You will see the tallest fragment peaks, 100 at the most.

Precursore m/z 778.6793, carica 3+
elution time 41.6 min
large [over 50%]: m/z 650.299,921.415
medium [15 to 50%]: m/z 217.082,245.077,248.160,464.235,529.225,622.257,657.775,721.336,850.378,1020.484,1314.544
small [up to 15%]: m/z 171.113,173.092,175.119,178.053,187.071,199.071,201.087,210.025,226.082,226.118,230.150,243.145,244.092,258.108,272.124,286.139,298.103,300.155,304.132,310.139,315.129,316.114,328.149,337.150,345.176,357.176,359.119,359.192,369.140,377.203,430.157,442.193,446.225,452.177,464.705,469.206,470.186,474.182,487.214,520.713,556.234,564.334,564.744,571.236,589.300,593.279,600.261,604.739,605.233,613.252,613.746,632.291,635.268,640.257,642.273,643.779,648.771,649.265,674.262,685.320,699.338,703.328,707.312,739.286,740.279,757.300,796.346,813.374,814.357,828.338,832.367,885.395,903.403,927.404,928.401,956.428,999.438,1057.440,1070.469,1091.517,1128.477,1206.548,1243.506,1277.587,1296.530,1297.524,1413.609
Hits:
  DENKPTENEADAVAEAGESETK [0.99]
PTMs: none | Theoretical neutral mass: 2333.0143 Da | Precursor mass error: +0.8 ppm | From protein: Failed axon connections protein (PLOB_00025530, A0ABN8NQE3) | Protein positions: 44-65 | Organism: Porites lobata | Peptide ends: one end was not made by the enzyme | Residues the ladder does not order: D1-E2, P5-T6, T21-K22
Fragment matches: y2 (248.160); y3 (377.203); y4 (464.235); y5 (593.279); y6 (650.299); y7 (721.336); y8 (850.378); y9 (921.415); y10 (1020.484); y11 (1091.517); y12 (1206.548); y13 (1277.587); b2 (245.077); b3 (359.119); b4 (487.214); b6 (685.320); b7 (814.357); b8 (928.401); b8++ (464.705); b9 (1057.440); b9++ (529.225); b10 (1128.477); b10++ (564.744); b11 (1243.506); b11++ (622.257); b12 (1314.544); b12++ (657.775); b13 (1413.609); b13++ (707.312); y2-H2O (230.150); y3-H2O (359.192); y4-H2O (446.225); y6-H2O (632.291); y7-H2O (703.328); y8-H2O (832.367); y9-H2O (903.403); b4-H2O (469.206); b4-NH3 (470.186); b7-H2O (796.346); b9-NH3++ (520.713); b10-NH3++ (556.234); b11-H2O++ (613.252); b11-NH3++ (613.746); b12-H2O (1296.530); b12-NH3 (1297.524); b12-H2O++ (648.771); b12-NH3++ (649.265); a2 (217.082); int AV (171.113); int EA-CO (173.092); int AD (187.071); int EA (201.087); int EN-H2O (226.082); int NK (243.145); int EN (244.092); int ADA (258.108); int AEA (272.124); int DAV (286.139); int EAD-H2O (298.103); int VAE (300.155); int PTE-H2O (310.139); int NEA (315.129); int EAD (316.114); int PTE (328.149); int ADAV (357.176); int NEAD (430.157); int PTEN (442.193); int TENE (474.182); int PTENE (571.236); int PTENEA (642.273)

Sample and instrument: The biological source of the sample is Porites lobata. Sample details: material: coral fragment; extract: host S9 post-mitochondrial protein fraction, tryptic digest. Digest: trypsin. MS instrument: Q Exactive | fragmentation: HCD.